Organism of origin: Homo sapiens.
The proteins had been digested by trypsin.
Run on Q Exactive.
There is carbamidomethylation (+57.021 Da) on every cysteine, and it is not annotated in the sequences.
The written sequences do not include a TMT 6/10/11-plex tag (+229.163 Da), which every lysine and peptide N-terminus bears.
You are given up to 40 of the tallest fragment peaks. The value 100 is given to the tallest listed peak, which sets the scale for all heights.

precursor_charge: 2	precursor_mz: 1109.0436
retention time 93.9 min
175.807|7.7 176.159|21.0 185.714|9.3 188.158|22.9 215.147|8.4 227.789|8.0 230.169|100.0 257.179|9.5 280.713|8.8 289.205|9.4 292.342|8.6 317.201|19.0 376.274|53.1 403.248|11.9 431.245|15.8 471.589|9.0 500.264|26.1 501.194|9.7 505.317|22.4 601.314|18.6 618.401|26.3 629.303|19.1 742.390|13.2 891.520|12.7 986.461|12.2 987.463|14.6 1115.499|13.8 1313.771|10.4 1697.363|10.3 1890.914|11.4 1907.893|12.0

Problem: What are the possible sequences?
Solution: SNS(+79.97)ELEDEILCLEK (0.99)

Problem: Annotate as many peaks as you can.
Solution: 376.274 -> y1, 505.317 -> y2, 618.401 -> y3, 891.520 -> y5, 317.201 -> b1, 431.245 -> b2, 500.264 -> b3-H3PO4, 629.303 -> b4-H3PO4, 742.390 -> b5-H3PO4, 986.461 -> b7-H3PO4, 1115.499 -> b8-H3PO4, 289.205 -> a1, 403.248 -> a2, 230.169 -> intact tag, 987.463 -> b7-H3PO4 isotope